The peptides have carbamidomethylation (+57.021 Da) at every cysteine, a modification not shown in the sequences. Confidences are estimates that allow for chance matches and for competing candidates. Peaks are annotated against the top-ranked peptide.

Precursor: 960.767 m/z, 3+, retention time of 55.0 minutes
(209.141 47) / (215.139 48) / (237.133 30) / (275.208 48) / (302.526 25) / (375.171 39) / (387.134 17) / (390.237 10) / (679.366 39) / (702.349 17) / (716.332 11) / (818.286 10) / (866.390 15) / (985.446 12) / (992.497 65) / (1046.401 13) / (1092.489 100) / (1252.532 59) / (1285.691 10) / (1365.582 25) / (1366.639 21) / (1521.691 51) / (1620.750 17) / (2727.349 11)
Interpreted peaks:
- 275.21: y2 +KK
- 390.24: y3 +D
- 866.39: y7
- 1092.49: y9 +PE
- 1252.53: y10 +C
- 1365.58: y11 +I
- 1521.69: y13 +GV
- 1620.75: y14 +V
- 215.14: b2 +TI
- 375.17: b3 +C
- 387.13: internal-CPE
Proposed peptide: TICPECQTQAAVGVICPECMNADKK [0.90]
Mods: only the fixed ones
Elemental formula: C116H194N34O41S5
Calculated monoisotopic mass: 2879.2744 Da
Share of listed intensity explained: 58%
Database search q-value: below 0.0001
Observed mass: 2879.279 Da
Residues the ladder does not order: T1-I2, P4-A11, G13-V14, P17-E18, C19-A22

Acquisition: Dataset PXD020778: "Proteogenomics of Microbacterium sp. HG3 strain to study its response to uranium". Organism of origin: Microbacterium sp. Conditions of this sample: strain: HG3. Proteolysis: trypsin. Acquisition was done on Q Exactive HF.